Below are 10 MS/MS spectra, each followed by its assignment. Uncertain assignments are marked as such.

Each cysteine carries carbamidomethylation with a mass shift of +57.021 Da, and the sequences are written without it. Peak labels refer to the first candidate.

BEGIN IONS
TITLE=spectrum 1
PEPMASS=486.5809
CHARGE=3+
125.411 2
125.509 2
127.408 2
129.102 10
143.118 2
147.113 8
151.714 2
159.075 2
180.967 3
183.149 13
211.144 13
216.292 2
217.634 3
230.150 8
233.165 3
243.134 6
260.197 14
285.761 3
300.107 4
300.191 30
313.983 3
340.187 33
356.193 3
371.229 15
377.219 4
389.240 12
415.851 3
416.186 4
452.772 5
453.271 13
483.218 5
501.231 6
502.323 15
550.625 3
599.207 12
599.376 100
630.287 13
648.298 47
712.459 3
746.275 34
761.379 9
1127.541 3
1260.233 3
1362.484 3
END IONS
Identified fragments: 147.113 -> y1 +K; 260.197 -> y2 +L; 389.240 -> y3 +E; 502.323 -> y4 +I; 599.376 -> y5 +P; 300.191 -> y5(2+); 712.459 -> y6 +L; 230.150 -> b2 +TK; 599.207 -> b5 +S(ph)SD; 300.107 -> b5(2+); 746.275 -> b6 +F; 129.102 -> y1-H2O; 371.229 -> y3-H2O; 501.231 -> b5-H3PO4; 648.298 -> b6-H3PO4; 761.379 -> b7-H3PO4; 183.149 -> int LP-CO; 211.144 -> int LP; 243.134 -> int IE; 340.187 -> int PIE; 453.271 -> int LPIE
Likeliest peptide: TKS(ph)SDFLPIELK (0.50); alternatively TKSS(ph)DFLPIELK (0.45)
The doubt is over which residue is modified.

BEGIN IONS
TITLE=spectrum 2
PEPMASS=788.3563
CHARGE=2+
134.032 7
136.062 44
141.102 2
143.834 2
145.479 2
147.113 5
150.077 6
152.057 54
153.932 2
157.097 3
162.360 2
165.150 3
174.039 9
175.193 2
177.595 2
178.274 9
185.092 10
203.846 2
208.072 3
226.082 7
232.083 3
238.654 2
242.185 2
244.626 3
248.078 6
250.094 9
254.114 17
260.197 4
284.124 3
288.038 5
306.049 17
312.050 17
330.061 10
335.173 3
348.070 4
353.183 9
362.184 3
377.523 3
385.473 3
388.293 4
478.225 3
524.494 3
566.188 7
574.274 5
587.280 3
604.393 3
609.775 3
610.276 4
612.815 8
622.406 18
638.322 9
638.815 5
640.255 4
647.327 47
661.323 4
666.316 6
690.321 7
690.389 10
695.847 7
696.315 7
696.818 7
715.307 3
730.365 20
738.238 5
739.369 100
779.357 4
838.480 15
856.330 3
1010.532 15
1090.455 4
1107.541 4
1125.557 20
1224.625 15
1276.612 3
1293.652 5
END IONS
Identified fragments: 147.113 -> y1 +K; 260.197 -> y2 +L; 388.293 -> y3 +K; 622.406 -> y5 +PH; 838.480 -> y7 +SE; 1010.532 -> y9 +GD; 1125.557 -> y10 +D; 1224.625 -> y11 +V; 612.815 -> y11(2+); 696.315 -> y12(2+) +S(ph); 185.092 -> b2 +SP; 566.188 -> b5 +S(ph)VD; 738.238 -> b7 +GD; 715.307 -> b13(2+); 242.185 -> y2-H2O; 1107.541 -> y10-H2O; 1293.652 -> y12-H3PO4; 647.327 -> y12-H3PO4(2+); 695.847 -> y13-H3PO4(2+); 254.114 -> b3-H3PO4; 353.183 -> b4-H3PO4; 640.255 -> b7-H3PO4; 856.330 -> b9-H3PO4; 1090.455 -> b11-H3PO4; 609.775 -> b12-H3PO4(2+); 666.316 -> b13-H3PO4(2+); 157.097 -> a2; 739.369 -> p-H3PO4(2+); 779.357 -> p-H2O(2+); 610.276 -> b12-H3PO4(2+) iso1; 696.818 -> y12(2+) iso1
Likeliest peptide: SPS(ph)VDGDSEPHKLK (0.99)
Calculated mass: 1574.6978 Da | Order not fixed by the main ion series: S1-P2, G6-D7, S8-E9, P10-H11

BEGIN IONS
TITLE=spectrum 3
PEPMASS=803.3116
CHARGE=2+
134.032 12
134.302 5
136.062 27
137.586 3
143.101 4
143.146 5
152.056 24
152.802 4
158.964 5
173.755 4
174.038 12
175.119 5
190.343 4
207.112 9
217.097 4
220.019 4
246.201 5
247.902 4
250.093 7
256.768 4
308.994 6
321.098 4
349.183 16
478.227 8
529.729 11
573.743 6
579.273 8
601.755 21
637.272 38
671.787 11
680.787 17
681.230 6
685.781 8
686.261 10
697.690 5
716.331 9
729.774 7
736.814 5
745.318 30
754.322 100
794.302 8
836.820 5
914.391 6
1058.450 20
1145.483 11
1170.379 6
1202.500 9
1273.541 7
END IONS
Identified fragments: 175.119 -> y1 +R; 349.183 -> y3 +SS; 478.227 -> y4 +E; 579.273 -> y5 +T; 716.331 -> y6 +H; 686.261 -> y13(2+); 729.774 -> y14(2+) +S; 914.391 -> y8-H3PO4; 1058.450 -> y10-H3PO4; 529.729 -> y10-H3PO4(2+); 1145.483 -> y11-H3PO4; 1202.500 -> y12-H3PO4; 601.755 -> y12-H3PO4(2+); 1273.541 -> y13-H3PO4; 637.272 -> y13-H3PO4(2+); 680.787 -> y14-H3PO4(2+); 217.097 -> b2-H2O; 207.112 -> a2; 754.322 -> p-H3PO4(2+); 794.302 -> p-H2O(2+)
Likeliest peptide: FSAGSGSES(ph)HTESSR (0.65); alternatively FSAGSGS(ph)ESHTESSR (0.35)
The doubt is over which residue is modified.

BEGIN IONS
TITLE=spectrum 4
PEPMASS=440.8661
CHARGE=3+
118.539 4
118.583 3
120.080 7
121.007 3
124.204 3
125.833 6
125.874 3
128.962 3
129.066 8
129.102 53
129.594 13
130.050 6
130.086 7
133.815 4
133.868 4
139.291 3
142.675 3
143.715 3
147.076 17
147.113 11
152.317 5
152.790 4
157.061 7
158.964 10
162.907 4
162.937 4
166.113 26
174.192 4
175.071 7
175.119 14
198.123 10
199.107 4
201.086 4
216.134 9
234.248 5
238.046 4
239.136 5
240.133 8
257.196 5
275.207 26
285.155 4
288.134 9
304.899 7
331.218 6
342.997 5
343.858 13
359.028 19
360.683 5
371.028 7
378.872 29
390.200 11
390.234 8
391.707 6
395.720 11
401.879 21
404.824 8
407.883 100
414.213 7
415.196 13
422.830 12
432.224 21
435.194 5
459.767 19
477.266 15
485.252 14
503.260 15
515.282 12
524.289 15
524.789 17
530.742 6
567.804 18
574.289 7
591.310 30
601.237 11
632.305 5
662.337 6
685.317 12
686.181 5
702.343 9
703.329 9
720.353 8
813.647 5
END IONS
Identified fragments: 147.113 -> y1 +K; 275.207 -> y2 +K; 390.234 -> y3 +D; 477.266 -> y4 +S; 239.136 -> y4(2+); 591.310 -> y5 +N; 720.353 -> y6 +E; 360.683 -> y6(2+); 216.134 -> b2 +KS; 601.237 -> b5 +S(ph)FA; 129.102 -> y1-H2O; 130.086 -> y1-NH3; 257.196 -> y2-H2O; 129.594 -> y2-NH3(2+); 702.343 -> y6-H2O; 703.329 -> y6-NH3; 198.123 -> b2-H2O; 199.107 -> b2-NH3; 285.155 -> b3-H3PO4; 432.224 -> b4-H3PO4; 503.260 -> b5-H3PO4; 632.305 -> b6-H3PO4; 435.194 -> p-NH3(3+); 120.080 -> imm(F)
Likeliest peptide: KSS(ph)FAENSDKK (0.90); alternatively KS(ph)SFAENSDKK (0.05)
The doubt is over which residue is modified.
Calculated mass: 1319.5759 Da | Order not fixed by the main ion series: K1-S2, S3-A5

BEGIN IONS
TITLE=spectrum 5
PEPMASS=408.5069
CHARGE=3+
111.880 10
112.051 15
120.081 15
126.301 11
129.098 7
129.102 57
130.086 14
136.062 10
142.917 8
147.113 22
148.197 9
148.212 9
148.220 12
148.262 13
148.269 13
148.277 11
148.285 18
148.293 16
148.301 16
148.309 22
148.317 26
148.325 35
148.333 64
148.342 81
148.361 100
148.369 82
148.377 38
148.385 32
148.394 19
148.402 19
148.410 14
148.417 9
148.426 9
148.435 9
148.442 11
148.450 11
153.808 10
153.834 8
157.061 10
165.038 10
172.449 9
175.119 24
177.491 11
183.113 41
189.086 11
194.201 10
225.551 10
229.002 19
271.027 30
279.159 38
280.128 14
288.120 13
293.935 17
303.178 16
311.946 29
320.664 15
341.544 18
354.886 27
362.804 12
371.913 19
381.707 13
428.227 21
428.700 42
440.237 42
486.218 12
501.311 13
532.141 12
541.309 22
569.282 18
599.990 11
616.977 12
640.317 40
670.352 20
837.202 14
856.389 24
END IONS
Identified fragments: 175.119 -> y1 +R; 303.178 -> y2 +Q; 440.237 -> y3 +H; 569.282 -> y4 +E; 640.317 -> y5 +A; 320.664 -> y5(2+); 856.389 -> y7 +SE; 428.700 -> y7(2+); 157.061 -> b2-H3PO4; 486.218 -> b5-H3PO4
Likeliest peptide: S(ph)SISEAEHQR (0.50); alternatively SS(ph)ISEAEHQR (0.45)
The doubt is over which residue is modified.

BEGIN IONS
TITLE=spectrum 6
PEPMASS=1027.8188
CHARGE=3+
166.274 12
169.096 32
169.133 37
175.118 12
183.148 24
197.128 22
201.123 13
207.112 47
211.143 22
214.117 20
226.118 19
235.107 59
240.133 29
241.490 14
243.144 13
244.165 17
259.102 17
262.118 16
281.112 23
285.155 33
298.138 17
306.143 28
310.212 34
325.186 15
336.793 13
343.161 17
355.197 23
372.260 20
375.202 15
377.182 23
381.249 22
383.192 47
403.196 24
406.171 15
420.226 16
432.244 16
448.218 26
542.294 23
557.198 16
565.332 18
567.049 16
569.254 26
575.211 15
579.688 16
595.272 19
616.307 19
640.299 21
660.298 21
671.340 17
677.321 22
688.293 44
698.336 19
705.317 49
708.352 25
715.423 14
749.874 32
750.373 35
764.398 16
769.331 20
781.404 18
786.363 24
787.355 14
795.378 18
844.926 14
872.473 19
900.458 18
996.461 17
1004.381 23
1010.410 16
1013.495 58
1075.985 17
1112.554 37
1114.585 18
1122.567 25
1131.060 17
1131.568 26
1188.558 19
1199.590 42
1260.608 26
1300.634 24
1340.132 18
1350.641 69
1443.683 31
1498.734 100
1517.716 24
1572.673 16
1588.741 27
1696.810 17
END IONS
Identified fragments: none
Likeliest peptide: unidentified

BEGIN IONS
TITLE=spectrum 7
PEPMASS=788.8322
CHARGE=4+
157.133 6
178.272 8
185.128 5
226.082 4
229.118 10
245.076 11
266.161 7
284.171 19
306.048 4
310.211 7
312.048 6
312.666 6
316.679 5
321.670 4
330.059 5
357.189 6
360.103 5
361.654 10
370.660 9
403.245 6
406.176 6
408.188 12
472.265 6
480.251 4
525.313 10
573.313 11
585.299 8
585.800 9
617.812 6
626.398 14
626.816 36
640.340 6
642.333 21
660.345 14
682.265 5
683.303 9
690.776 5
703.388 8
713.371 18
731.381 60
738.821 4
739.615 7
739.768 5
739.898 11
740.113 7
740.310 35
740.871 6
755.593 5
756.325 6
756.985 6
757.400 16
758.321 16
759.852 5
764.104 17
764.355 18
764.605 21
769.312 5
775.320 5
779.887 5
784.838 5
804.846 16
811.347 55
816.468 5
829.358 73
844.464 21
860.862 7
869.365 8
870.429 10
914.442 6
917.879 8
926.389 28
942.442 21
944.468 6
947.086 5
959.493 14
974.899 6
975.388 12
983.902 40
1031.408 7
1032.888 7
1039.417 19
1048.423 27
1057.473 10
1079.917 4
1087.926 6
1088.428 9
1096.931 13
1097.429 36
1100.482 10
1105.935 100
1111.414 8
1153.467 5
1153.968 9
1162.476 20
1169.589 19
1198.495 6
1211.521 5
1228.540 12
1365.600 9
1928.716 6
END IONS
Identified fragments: 284.171 -> y2 +HK; 525.313 -> y4 +QI; 640.340 -> y5 +D; 870.429 -> y7 +TE; 1100.482 -> y9 +DD; 1228.540 -> y10 +Q; 1365.600 -> y11 +H; 683.303 -> y11(2+); 804.846 -> y13(2+) +NE; 869.365 -> y14(2+) +E; 926.389 -> y15(2+) +N; 983.902 -> y16(2+) +D; 1048.423 -> y17(2+) +E; 1105.935 -> y18(2+) +D; 1162.476 -> y19(2+) +I; 775.320 -> y19(3+); 403.245 -> b3 +RVF; 758.321 -> b6 +S(ph)TS; 829.358 -> b7 +A; 942.442 -> b8 +I; 1057.473 -> b9 +D; 266.161 -> y2-H2O; 1211.521 -> y10-NH3; 738.821 -> y12-H2O(2+); 860.862 -> y14-NH3(2+); 917.879 -> y15-NH3(2+); 974.899 -> y16-H2O(2+); 975.388 -> y16-NH3(2+); 1039.417 -> y17-H2O(2+); 1096.931 -> y18-H2O(2+); 1097.429 -> y18-NH3(2+); 1153.467 -> y19-H2O(2+); 1153.968 -> y19-NH3(2+); 472.265 -> b4-H3PO4; 573.313 -> b5-H3PO4; 660.345 -> b6-H3PO4; 740.310 -> b6-H2O; 370.660 -> b6-H2O(2+); 731.381 -> b7-H3PO4; 811.347 -> b7-H2O; 406.176 -> b7-H2O(2+); 844.464 -> b8-H3PO4; 959.493 -> b9-H3PO4; 480.251 -> b9-H3PO4(2+); 914.442 -> a8; 157.133 -> int AI-CO; 185.128 -> int AI; 229.118 -> int ID; 245.076 -> int DE; 360.103 -> int DED
Likeliest peptide: RVFS(ph)TSAIDEDNENEHQDDTEDQIHK (0.90); alternatively RVFST(ph)SAIDEDNENEHQDDTEDQIHK (0.05)
The doubt is over which residue is modified.
Calculated mass: 3151.3004 Da | Order not fixed by the main ion series: R1-F3, S4-S6, N14-E15, T20-E21, Q23-I24, H25-K26

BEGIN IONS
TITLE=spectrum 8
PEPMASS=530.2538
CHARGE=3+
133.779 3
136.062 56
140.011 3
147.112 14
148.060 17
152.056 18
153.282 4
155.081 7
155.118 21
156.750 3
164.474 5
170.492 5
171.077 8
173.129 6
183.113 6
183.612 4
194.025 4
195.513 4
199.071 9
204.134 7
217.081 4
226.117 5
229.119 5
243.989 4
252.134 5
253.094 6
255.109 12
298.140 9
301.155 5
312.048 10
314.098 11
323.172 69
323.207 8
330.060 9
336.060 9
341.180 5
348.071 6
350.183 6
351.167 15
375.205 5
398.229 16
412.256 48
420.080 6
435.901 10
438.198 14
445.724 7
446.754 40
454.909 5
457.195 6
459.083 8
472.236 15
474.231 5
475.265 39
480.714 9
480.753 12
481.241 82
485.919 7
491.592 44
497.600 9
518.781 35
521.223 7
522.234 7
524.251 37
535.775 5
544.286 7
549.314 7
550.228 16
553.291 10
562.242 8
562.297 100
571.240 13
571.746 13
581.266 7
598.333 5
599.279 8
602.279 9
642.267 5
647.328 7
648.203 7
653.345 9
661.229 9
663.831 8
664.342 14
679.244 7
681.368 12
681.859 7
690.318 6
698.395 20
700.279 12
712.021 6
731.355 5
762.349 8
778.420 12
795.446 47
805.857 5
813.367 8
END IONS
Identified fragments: 147.112 -> y1 +K; 698.395 -> y6; 795.446 -> y7 +P; 398.229 -> y7(2+); 446.754 -> y8(2+) +P; 475.265 -> y9(2+) +G; 518.781 -> y10(2+) +S; 562.297 -> y11(2+) +S; 341.180 -> y3-NH3; 681.368 -> y6-NH3; 778.420 -> y7-NH3; 553.291 -> y11-H2O(2+); 653.345 -> y13-H3PO4(2+); 681.859 -> y14-H3PO4(2+); 255.109 -> b3-H3PO4; 336.060 -> b3-NH3; 599.279 -> b7-H3PO4; 679.244 -> b7-H2O; 497.600 -> p-H3PO4(3+); 524.251 -> p-H2O(3+); 252.134 -> int GPP
Likeliest peptide: QGS(ph)ISSGPPPRSPNK (0.85); alternatively QGSIS(ph)SGPPPRSPNK (0.15)
The doubt is over which residue is modified.
Calculated mass: 1587.7406 Da | Order not fixed by the main ion series: Q1-I4, P10-N14

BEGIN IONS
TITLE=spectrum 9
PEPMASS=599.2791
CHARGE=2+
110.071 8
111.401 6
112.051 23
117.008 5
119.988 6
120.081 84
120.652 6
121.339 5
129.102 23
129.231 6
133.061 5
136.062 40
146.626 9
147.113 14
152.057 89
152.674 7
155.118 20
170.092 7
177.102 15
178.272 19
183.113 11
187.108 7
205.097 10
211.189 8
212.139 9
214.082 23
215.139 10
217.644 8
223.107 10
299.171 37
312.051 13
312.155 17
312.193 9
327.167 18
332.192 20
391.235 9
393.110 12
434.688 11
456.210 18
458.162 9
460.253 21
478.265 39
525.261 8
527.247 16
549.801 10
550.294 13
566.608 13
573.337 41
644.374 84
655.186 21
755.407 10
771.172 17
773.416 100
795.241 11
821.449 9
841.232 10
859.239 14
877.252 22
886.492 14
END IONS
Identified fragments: 147.113 -> y1 +K; 332.192 -> y3 +NA; 460.253 -> y4 +Q; 573.337 -> y5 +L; 644.374 -> y6 +A; 773.416 -> y7 +E; 886.492 -> y8 +L; 527.247 -> y9(2+) +S(ph); 129.102 -> y1-H2O; 755.407 -> y7-H2O; 478.265 -> y9-H3PO4(2+); 214.082 -> b3-H3PO4; 327.167 -> b4-H3PO4; 456.210 -> b5-H3PO4; 550.294 -> p-H3PO4(2+)
Likeliest peptide: SGS(ph)LEALQNAK (0.50); alternatively S(ph)GSLEALQNAK (0.45)
The doubt is over which residue is modified.

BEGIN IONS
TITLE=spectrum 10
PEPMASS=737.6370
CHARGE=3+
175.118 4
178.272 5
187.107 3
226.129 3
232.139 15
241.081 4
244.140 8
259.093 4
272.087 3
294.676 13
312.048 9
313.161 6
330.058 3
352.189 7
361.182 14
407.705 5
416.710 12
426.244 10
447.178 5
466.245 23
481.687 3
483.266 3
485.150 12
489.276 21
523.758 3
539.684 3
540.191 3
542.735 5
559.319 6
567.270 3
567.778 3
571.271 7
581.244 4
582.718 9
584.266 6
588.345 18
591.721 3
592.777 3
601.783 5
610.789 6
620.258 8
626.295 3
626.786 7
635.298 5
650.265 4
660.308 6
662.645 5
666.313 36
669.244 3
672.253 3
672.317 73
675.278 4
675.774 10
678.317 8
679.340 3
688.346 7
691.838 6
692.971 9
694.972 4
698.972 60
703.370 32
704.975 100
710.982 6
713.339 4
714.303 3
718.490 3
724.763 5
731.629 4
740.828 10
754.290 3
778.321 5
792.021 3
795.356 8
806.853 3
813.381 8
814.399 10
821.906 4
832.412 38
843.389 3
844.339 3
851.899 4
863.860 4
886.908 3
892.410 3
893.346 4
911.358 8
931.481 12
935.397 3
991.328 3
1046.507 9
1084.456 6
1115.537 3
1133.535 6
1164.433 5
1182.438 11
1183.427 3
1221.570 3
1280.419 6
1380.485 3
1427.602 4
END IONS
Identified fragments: 175.118 -> y1 +R; 232.139 -> y2 +G; 361.182 -> y3 +E; 489.276 -> y4 +K; 588.345 -> y5 +V; 294.676 -> y5(2+); 703.370 -> y6 +D; 352.189 -> y6(2+); 832.412 -> y7 +E; 416.710 -> y7(2+); 931.481 -> y8 +V; 466.245 -> y8(2+); 1046.507 -> y9 +D; 523.758 -> y9(2+); 1133.535 -> y10 +S; 567.270 -> y10(2+); 610.789 -> y11(2+) +S; 844.339 -> y15(2+); 244.140 -> b2 +RS; 581.244 -> b5 +S(ph)IG; 991.328 -> b8 +S(ph)QD; 539.684 -> b9(2+) +S; 1280.419 -> b11 +SD; 814.399 -> y7-H2O; 407.705 -> y7-H2O(2+); 1115.537 -> y10-H2O; 601.783 -> y11-H2O(2+); 795.356 -> y15-H3PO4(2+); 851.899 -> y16-H3PO4(2+); 935.397 -> y17-H3PO4(2+); 226.129 -> b2-H2O; 313.161 -> b3-H3PO4; 426.244 -> b4-H3PO4; 483.266 -> b5-H3PO4; 650.265 -> b6-H3PO4; 778.321 -> b7-H3PO4; 893.346 -> b8-H3PO4; 447.178 -> b8-H3PO4(2+); 1182.438 -> b11-H3PO4; 591.721 -> b11-H3PO4(2+); 704.975 -> p-H3PO4(3+); 731.629 -> p-H2O(3+); 540.191 -> b9(2+) iso1; 567.778 -> y10(2+) iso1; 1183.427 -> b11-H3PO4 iso1
Likeliest peptide: RSS(ph)IGS(ph)QDSSDVEDVKEGR (0.80); alternatively RS(ph)SIGS(ph)QDSSDVEDVKEGR (0.10); alternatively RSS(ph)IGSQDS(ph)SDVEDVKEGR (0.05)
The doubt is over which residue is modified.

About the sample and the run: Species in the dataset: Saccharomyces cerevisiae and Homo sapiens. The mass spectrometer was Orbitrap Fusion Lumos.